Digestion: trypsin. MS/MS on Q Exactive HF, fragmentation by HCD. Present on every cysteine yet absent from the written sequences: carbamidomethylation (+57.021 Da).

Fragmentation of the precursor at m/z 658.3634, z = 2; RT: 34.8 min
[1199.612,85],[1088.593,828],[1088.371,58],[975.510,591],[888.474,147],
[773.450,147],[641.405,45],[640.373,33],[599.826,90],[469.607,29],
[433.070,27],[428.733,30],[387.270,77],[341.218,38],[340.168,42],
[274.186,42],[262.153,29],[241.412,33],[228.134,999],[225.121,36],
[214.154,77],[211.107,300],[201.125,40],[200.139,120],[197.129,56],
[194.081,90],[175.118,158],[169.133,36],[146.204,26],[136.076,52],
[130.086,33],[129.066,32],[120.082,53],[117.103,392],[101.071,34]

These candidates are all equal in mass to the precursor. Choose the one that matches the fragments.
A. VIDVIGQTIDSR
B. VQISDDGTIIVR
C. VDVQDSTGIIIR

Candidate B, VQISDDGTIIVR. b and y ions that find a matching peak: 2 for A, 9 for B and 1 for C.

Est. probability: 99%
Marked peaks:
101.071 Q immonium
175.118 y1
200.139 a2
201.125 int. IS
211.107 b2-NH3
228.134 b2
274.186 y2
341.218 b3
387.270 y3
599.826 y11-H2O^2
641.405 y6-NH3
773.450 y7
888.474 y8
975.510 y9
1088.593 y10
1199.612 y11-NH3